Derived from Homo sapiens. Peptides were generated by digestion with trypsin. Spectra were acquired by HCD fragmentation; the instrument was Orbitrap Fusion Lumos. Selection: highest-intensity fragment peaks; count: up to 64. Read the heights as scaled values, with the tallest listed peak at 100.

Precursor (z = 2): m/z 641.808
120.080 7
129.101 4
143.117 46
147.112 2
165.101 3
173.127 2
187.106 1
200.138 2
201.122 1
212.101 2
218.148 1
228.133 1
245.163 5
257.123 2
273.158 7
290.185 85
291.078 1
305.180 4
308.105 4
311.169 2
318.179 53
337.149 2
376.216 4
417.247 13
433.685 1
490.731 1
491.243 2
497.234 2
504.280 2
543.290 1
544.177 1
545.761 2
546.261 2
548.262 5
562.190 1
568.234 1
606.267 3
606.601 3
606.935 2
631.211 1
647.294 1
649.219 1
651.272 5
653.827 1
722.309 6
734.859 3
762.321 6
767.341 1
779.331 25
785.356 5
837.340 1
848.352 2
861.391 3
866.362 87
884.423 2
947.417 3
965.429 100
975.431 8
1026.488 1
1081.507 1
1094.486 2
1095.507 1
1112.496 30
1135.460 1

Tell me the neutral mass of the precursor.
In daltons, 1281.601, from (m/z − 1.00728) × 2.

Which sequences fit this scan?
(+57.02)-LFVSGAC(+57.02)DASAK
Reliability: probable
Competing matches: none

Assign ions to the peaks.
mz,ion
120.080,immonium F
129.101,y1-H2O
143.117,a1
147.112,y1
187.106,VS internal
200.138,y2-H2O
201.122,y2-NH3
218.148,y2
290.185,a2
305.180,y3
318.179,b2
376.216,y4
417.247,b3
433.685,y9 2+
491.243,y5
504.280,b4
543.290,b5-H2O
651.272,y6
722.309,y7
779.331,y8
848.352,y9-H2O
866.362,y9
947.417,y10-H2O
965.429,y10
1094.486,y11-H2O
1112.496,y11

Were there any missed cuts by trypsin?
No site was missed.